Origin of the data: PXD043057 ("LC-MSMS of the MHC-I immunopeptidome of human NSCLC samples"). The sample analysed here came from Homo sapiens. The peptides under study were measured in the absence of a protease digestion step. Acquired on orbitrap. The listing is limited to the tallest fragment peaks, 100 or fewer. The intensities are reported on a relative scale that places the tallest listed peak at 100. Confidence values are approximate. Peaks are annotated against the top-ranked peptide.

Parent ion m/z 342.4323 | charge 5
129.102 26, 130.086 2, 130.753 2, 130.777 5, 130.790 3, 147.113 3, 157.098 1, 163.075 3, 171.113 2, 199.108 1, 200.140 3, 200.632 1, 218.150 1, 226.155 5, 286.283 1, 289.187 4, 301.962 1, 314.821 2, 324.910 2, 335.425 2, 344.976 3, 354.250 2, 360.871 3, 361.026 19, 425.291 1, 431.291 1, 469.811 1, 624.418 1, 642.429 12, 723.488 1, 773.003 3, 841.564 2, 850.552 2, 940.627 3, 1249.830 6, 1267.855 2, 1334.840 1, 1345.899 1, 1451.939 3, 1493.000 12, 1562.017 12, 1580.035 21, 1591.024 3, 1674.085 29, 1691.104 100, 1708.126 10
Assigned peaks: 129.10 y1-H2O+; 1580.04 y15+; 1562.02 b15+; 1493.00 y14+; 642.43 y6+; 1708.13 precursor+; 289.19 y3+; 940.63 y9+; 200.14 y2-H2O+; 147.11 y1+; 773.00 b15-NH3++; 841.56 y8+; 130.09 y1-NH3+; 1267.86 y12+; 850.55 b8-NH3+; 354.25 internal PKK; 199.11 b2-NH3+; 425.29 b8-H2O++; 218.15 y2+; 200.63 y4-NH3++; 469.81 b9++; 431.29 b12+++; 157.10 b3++
Top candidate: KSPKKAKVAKPKKAAK (99%)
Modifications: none; Error: +0.2 ppm; Bonds covered: 12 of 15; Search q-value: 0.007; Protein match: Histone H1.2 (H1-2, P16403); Taxon: Homo sapiens; Neutral mass: 1707.125 Da